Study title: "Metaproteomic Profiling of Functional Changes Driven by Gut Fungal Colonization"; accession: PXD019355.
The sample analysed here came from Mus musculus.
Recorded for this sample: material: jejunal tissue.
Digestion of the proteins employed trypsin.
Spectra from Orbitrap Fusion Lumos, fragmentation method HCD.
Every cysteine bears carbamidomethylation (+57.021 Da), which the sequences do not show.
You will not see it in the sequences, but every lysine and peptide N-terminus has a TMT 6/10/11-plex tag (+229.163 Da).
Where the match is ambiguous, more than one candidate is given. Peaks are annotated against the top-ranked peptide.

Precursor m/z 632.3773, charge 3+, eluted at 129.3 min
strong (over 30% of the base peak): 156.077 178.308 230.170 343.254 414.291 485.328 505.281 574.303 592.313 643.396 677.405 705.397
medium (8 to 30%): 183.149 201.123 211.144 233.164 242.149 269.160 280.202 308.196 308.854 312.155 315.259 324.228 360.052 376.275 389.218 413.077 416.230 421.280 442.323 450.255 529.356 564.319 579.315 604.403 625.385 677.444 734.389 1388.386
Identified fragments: y1 +H 156.077, y2 +L 269.160, y3 +F 416.230, b3 +TSS 505.281, b4 +S 592.313, b5 +I 705.397, b4-H2O 574.303, a4 564.319, a5 677.405, IPP internal 308.196, PII internal 324.228, LQF internal 389.218, IPPI internal 421.280, intact tag 230.170
Putative peptide: TSSSIPPIILLQFLH
Confidence: fairly confident
Modified residues: only the fixed ones
Precursor error: -1.6 ppm
Matched intensity: 48%
Protein: Ubiquitin carboxyl-terminal hydrolase 14 (Usp14, Q9JMA1)
Species: Mus musculus
Measured neutral mass: 1894.110 Da
Specificity: one end was not made by the enzyme